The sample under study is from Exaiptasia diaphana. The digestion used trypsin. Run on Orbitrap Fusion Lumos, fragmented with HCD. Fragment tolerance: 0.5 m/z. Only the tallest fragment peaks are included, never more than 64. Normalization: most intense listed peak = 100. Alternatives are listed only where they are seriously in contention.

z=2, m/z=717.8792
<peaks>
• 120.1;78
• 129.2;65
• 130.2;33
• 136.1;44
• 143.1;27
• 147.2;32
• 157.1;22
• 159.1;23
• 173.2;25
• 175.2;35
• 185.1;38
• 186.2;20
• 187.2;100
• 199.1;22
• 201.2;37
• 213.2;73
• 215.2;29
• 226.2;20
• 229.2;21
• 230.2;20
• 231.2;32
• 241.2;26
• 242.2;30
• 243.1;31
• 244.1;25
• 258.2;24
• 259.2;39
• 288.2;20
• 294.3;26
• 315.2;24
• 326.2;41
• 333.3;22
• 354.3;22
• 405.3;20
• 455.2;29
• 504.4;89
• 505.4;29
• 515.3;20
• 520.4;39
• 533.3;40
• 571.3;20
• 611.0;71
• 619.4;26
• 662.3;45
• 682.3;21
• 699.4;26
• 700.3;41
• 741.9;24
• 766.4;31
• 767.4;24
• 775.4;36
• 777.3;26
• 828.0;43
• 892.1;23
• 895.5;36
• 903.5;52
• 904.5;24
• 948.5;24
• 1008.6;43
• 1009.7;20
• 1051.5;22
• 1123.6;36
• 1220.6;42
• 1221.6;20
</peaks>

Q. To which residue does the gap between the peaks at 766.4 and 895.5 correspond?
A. Delta = 129.1; match: glutamate (E) (residue mass 129.0).

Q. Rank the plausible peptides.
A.
#1 TLPDLEFDPLFK, 0.99

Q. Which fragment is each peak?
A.
y1 147.2
y4 504.4
y5 619.4
y6 766.4
y7 895.5
y8 1008.6
y9 1123.6
y10 1220.6
y10++ 611.0
b2 215.2
y1-H2O 129.2
a2 187.2
y2 or b3-H2O 294.3
immonium F 120.1
y4 iso1 505.4
y8 iso1 1009.7
y10 iso1 1221.6

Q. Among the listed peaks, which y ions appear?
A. y1, y4, y5, y6, y7, y8, y9 and y10.